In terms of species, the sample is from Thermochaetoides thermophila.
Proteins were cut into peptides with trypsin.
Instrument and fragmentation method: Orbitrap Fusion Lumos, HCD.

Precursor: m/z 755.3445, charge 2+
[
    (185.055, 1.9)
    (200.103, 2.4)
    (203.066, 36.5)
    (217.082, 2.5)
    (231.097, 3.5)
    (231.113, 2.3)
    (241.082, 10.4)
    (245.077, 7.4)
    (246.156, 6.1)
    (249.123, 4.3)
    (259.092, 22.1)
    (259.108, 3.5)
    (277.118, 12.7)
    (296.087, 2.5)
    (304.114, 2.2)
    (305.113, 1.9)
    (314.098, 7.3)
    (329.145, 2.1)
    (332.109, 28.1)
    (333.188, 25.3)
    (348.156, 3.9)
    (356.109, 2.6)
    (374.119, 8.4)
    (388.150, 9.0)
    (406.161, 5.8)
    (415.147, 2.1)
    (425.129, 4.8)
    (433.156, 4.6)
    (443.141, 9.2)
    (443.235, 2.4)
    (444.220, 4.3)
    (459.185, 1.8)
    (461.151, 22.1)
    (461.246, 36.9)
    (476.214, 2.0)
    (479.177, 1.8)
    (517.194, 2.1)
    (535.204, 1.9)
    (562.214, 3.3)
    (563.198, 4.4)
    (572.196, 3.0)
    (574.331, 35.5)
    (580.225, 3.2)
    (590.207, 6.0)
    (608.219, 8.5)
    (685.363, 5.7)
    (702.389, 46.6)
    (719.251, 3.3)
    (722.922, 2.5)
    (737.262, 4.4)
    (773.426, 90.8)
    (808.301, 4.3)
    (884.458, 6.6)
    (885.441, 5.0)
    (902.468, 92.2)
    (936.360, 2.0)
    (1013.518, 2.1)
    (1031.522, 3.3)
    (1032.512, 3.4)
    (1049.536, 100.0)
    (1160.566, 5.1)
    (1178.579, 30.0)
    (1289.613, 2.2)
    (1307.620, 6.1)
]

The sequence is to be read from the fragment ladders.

Precursor (2+) at m/z 755.3445: neutral mass 1508.674 Da.

y ladder, starting at 19.018 for water plus a proton, read from the C-terminus:
y2 246.156: +227.138 = a mass that would fit A + R, or L/I + N, or Q + V
y3 333.188: +87.032 = S
y4 461.246: +128.058 = Q
y5 574.331: +113.085 = L/I
y6 702.389: +128.058 = Q
y7 773.426: +71.037 = A
y8 902.468: +129.042 = E
y9 1049.536: +147.068 = F
y10 1178.579: +129.043 = E
y11 1307.620: +129.041 = E
From the last y ion to the whole peptide (MH+): 202.06 = a mass that would fit A + M, or D + S

Take a proton (1.007) as the start and read the b series from the N-terminus:
b2 203.066: +202.059 = a mass that would fit A + M, or D + S
b3 332.109: +129.043 = E
b4 461.151: +129.042 = E
b5 608.219: +147.068 = F
b6 737.262: +129.043 = E
b7 808.301: +71.039 = A
b8 936.360: +128.059 = Q

The steps fix [202.059]EEFEAQLQS[227.138], where a mass stands for residues that they leave open. I and L are not distinguished.

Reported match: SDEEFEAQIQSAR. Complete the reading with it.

202.059: SD, 202.059 by calculation
227.138: AR, 227.138 by calculation
The peptide's calculated mass is 1508.674 Da.

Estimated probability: 99%
Fragment assignments:
246.156: y2
333.188: y3
461.246: y4
574.331: y5
702.389: y6
773.426: y7
902.468: y8
1049.536: y9
1178.579: y10
1307.620: y11
203.066: b2
332.109: b3
461.151: b4
608.219: b5
737.262: b6
808.301: b7
936.360: b8
443.235: y4-18
444.220: y4-17
685.363: y6-17
884.458: y8-18
885.441: y8-17
1031.522: y9-18
1032.512: y9-17
1160.566: y10-18
1289.613: y11-18
185.055: b2-18
314.098: b3-18
443.141: b4-18
590.207: b5-18
719.251: b6-18
304.114: a3
433.156: a4
580.225: a5
200.103: internal AQ
217.082: internal DE-28
231.097: internal EE-28
241.082: internal EE-18
245.077: internal DE
249.123: internal EF-28
259.092: internal EE
259.108: internal EF-18
277.118: internal EF
329.145: internal EAQ
348.156: internal FEA
356.109: internal DEE-18
374.119: internal DEE
388.150: internal EEF-18
406.161: internal EEF
476.214: internal FEAQ
535.204: internal EEFE